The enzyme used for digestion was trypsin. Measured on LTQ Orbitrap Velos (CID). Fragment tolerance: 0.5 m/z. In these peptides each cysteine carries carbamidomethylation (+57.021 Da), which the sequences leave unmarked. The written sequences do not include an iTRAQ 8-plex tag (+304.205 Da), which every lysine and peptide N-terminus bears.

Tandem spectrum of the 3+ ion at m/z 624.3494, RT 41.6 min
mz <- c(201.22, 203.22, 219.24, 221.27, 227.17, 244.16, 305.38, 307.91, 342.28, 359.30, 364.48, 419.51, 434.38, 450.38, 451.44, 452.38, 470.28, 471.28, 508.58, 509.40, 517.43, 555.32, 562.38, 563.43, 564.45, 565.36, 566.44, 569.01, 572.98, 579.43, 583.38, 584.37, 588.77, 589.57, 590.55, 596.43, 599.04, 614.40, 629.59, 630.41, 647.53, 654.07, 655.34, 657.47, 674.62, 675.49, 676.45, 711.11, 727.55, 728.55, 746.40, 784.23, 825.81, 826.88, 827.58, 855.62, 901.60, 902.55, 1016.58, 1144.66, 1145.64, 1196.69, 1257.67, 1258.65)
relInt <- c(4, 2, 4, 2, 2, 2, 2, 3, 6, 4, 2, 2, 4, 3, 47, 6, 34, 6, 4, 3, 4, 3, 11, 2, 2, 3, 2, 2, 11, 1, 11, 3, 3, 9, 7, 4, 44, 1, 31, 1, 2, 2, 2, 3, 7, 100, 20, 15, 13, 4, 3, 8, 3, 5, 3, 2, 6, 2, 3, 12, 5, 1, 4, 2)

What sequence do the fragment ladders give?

The precursor, m/z 624.3494 with charge state 3+, has neutral mass 1870.026 Da.

y ions read from the C-terminal end; the starting point is water plus a proton (19.018):
y1 451.44: +432.42 = K(+304.21)
y3 727.55: +276.11 = perhaps E + F, or E + M(+15.99), or L/I + Y (order unknown)
y4 855.62: +128.07 = Q
y ion 1196.69: +341.07 = an unread stretch
Beyond the last y ion, up to the whole peptide (MH+): 674.34 = an unread stretch

Reading the b ions from the N-terminus, with a proton (1.007) as the start:
b2 562.38: +561.37 = perhaps A + W, or C(+57.02) + P, or E + Q, or R + T, after taking off the terminal +304.21 (order unknown)
b3 675.49: +113.11 = L/I
b5 901.60: +226.11 = perhaps E + P, or L/I + L/I (order unknown)
b6 1016.58: +114.98 = D
b7 1144.66: +128.08 = Q
b8 1257.67: +113.01 = L/I
From the final b ion to the full peptide (MH+, water subtracted): 595.35 = perhaps K(+304.21) + Y (order unknown)

From b 1257.67, y 451.44 and the neutral mass: 162.93 = Y

Sequence with mass gaps: [561.37 Da]L[226.11 Da]DQLYK. Each L may be isoleucine.

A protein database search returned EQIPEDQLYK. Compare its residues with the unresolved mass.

(itraq8)-EQ accounts for the 561.37 gap (calc. 561.307).
PE accounts for the 226.11 gap (calc. 226.095).
The whole peptide comes to 1870.030 Da, against 1870.026 measured.

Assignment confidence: 99%
Annotation:
| m/z | ion |
|---|---|
| 307.91 | y2++ |
| 451.44 | y1 |
| 452.38 | y1 isotope |
| 562.38 | b2 |
| 563.43 | b2 isotope |
| 572.98 | b7++ |
| 596.43 | y2-H2O |
| 599.04 | y7++ |
| 629.59 | b8++ |
| 657.47 | b3-H2O |
| 675.49 | b3 |
| 676.45 | b3 isotope |
| 711.11 | b9++ |
| 727.55 | y3 |
| 728.55 | y3 isotope |
| 855.62 | y4 |
| 901.60 | b5 |
| 902.55 | b5 isotope |
| 1016.58 | b6 |
| 1144.66 | b7 |
| 1145.64 | b7 isotope |
| 1196.69 | y7 |
| 1257.67 | b8 |
| 1258.65 | b8 isotope |